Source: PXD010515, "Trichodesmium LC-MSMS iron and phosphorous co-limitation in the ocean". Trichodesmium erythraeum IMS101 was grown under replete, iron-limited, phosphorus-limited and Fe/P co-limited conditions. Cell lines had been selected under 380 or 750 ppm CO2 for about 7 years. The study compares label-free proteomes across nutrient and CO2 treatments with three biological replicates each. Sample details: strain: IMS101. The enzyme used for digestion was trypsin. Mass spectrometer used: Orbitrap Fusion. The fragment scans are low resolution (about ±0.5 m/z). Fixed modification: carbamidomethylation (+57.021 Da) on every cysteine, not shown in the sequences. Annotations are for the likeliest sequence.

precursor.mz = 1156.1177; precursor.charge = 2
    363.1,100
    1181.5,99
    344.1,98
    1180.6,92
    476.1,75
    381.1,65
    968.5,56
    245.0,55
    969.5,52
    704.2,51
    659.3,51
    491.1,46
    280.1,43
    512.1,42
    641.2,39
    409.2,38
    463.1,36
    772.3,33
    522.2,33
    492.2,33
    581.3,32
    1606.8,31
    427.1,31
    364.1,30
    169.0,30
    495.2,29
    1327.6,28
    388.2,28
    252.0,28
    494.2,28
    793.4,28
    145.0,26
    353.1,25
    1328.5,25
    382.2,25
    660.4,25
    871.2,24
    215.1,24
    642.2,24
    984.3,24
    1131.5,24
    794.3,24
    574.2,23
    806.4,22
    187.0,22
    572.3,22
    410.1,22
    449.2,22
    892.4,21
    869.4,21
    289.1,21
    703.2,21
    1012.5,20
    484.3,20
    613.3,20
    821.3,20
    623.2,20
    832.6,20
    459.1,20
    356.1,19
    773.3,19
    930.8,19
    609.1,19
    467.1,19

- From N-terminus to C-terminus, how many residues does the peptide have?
  It contains 22 residues.

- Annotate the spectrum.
  289.1 → y3 +AAK
388.2 → y4 +V
459.1 → y5 +A
572.3 → y6 +I
659.3 → y7 +S
772.3 → y8 +I
968.5 → y10 +PV
1180.6 → y12 +PD
1327.6 → y13 +F
512.1 → b5
641.2 → b6 +E
984.3 → b9 +PM[Oxidation]V
1131.5 → b10 +F
280.1 → b3-H2O
381.1 → b4-H2O
494.2 → b5-H2O
495.2 → b5-NH3
623.2 → b6-H2O
484.3 → a5
613.3 → a6
660.4 → y7 iso1
773.3 → y8 iso1
1328.5 → y13 iso1

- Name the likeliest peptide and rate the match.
  EPATLEPM[Oxidation]VFPDPVISIAVAAK
Confidence: almost certain

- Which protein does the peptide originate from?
  Elongation factor G 2 (fusA2, Q10W80), residues 392 to 413.

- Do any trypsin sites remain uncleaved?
  None were missed.

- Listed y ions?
  y3, y4, y5, y6, y7, y8, y10, y12 and y13.